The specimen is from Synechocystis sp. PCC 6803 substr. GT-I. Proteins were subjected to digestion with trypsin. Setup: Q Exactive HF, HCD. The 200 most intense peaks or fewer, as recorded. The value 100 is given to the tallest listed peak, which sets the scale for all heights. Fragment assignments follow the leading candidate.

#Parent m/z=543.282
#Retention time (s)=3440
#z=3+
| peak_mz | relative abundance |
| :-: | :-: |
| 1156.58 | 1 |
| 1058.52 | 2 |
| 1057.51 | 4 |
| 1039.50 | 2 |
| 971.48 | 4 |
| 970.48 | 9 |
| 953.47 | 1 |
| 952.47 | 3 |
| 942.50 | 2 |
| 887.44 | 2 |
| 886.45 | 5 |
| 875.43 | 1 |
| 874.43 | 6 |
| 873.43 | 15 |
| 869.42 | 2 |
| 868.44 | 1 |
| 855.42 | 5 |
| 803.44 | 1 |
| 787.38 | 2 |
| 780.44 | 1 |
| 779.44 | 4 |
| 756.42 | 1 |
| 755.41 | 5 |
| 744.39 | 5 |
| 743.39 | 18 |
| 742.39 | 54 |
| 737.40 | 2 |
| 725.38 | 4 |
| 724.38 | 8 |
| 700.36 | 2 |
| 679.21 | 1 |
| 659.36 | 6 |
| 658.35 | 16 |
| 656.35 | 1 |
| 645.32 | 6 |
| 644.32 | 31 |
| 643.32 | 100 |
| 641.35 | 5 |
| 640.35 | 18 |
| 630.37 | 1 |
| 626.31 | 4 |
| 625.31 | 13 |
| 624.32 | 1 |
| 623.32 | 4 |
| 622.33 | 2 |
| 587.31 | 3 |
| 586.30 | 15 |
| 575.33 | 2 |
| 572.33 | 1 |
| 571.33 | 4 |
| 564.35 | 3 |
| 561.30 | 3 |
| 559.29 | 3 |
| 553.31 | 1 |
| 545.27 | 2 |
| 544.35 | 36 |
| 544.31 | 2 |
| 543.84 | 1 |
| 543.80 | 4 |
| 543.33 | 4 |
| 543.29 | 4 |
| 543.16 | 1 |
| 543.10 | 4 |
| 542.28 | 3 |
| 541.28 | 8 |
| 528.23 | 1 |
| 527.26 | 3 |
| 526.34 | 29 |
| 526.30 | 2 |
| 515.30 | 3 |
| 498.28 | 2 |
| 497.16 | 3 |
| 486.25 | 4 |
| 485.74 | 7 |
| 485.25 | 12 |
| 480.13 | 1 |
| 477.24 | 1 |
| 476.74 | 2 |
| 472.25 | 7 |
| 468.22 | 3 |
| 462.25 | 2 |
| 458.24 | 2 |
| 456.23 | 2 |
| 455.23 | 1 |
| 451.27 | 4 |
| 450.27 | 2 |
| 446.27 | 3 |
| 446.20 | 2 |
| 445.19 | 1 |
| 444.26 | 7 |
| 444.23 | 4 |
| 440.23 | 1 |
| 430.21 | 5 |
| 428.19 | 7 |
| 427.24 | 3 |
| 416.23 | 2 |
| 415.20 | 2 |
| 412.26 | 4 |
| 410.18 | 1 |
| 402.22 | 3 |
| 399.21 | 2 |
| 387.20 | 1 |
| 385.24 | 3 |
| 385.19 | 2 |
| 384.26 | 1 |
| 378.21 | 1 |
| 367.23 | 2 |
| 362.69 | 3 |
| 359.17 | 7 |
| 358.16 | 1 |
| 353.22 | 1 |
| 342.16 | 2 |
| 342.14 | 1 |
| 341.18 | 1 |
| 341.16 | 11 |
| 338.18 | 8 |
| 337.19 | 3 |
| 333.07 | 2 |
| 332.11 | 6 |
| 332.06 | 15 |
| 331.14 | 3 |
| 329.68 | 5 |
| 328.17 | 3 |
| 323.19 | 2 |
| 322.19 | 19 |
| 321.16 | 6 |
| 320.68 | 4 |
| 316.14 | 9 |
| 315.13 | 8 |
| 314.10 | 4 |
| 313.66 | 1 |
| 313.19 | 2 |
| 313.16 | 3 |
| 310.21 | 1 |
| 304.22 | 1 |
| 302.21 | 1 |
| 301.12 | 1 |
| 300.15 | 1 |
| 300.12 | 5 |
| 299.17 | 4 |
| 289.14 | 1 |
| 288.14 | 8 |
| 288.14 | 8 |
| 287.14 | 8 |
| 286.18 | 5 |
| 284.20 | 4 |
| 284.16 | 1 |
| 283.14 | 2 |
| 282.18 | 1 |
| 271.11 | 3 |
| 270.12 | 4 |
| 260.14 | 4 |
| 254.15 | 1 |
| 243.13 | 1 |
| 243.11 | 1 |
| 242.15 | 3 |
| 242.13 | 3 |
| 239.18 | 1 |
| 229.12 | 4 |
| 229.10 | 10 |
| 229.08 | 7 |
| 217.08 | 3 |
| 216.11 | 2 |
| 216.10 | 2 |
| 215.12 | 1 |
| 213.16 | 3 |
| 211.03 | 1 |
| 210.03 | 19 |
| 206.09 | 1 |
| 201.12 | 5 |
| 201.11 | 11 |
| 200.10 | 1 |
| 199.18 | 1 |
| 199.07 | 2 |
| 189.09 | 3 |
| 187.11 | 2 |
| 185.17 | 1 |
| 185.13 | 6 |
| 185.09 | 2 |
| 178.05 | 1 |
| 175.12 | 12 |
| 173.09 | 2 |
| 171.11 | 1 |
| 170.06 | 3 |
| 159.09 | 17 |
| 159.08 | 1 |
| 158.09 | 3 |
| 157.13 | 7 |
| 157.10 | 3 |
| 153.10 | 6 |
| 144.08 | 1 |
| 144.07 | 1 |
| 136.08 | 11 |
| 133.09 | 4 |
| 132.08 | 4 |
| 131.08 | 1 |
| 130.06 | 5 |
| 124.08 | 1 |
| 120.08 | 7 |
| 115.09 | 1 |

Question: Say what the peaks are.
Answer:
175.12	y1 +R
338.18	y2 +Y
485.25	y3 +F
586.30	y4 +T
643.32	y5 +G
742.39	y6 +V
873.43	y7 +M
970.48	y8 +P
485.74	y8++
1057.51	y9 +S
1156.58	y10 +V
288.14	b2 +WT
359.17	b3 +A
472.25	b4 +I
571.33	b5 +V
658.35	b6 +S
755.41	b7 +P
886.45	b8 +M
158.09	y1-NH3
321.16	y2-NH3
468.22	y3-NH3
625.31	y5-H2O
313.16	y5-H2O++
724.38	y6-H2O
362.69	y6-H2O++
855.42	y7-H2O
952.47	y8-H2O
476.74	y8-H2O++
1039.50	y9-H2O
270.12	b2-H2O
341.16	b3-H2O
553.31	b5-H2O
640.35	b6-H2O
737.40	b7-H2O
868.44	b8-H2O
260.14	a2
444.26	a4
131.08	internal-GT-CO
157.10	internal-VG
157.13	internal-AI-CO
159.08	internal-GT
173.09	internal-TA
185.09	internal-SP
185.13	internal-AI
185.17	internal-IV-CO
187.11	internal-VS
201.11	internal-PM-CO
213.16	internal-IV
229.10	internal-PM
284.16	internal-VSP
284.20	internal-AIV
286.18	internal-TAI
328.17	internal-PMV
385.19	internal-PMVG
385.24	internal-TAIV
415.20	internal-VSPM
120.08	Imm-F
136.08	Imm-Y
159.09	Imm-W
289.14	b2 iso1
313.66	y5-H2O++ iso1
342.16	b3-H2O iso1
477.24	y8-H2O++ iso1
486.25	y8++ iso1
572.33	b5 iso1
587.31	y4 iso1
626.31	y5-H2O iso1
641.35	b6-H2O iso1
644.32	y5 iso1
645.32	y5 iso2
659.36	b6 iso1
725.38	y6-H2O iso1
743.39	y6 iso1
744.39	y6 iso2
756.42	b7 iso1
874.43	y7 iso1
875.43	y7 iso2
953.47	y8-H2O iso1
971.48	y8 iso1
1058.52	y9 iso1

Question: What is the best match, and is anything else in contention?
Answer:
* WTAIVSPMVGTFYR, probability 99%

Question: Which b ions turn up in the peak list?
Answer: b2, b3, b4, b5, b6, b7 and b8.

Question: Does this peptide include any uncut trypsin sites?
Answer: None were missed.

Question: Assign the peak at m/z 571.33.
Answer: m/z: 571.33 | Ion: b5 | Description: the first 5 residues (WTAIV), charge 1+

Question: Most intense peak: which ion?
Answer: The peak at m/z 643.32 is assigned to y5, which represents the last 5 residues (GTFYR), charge 1+.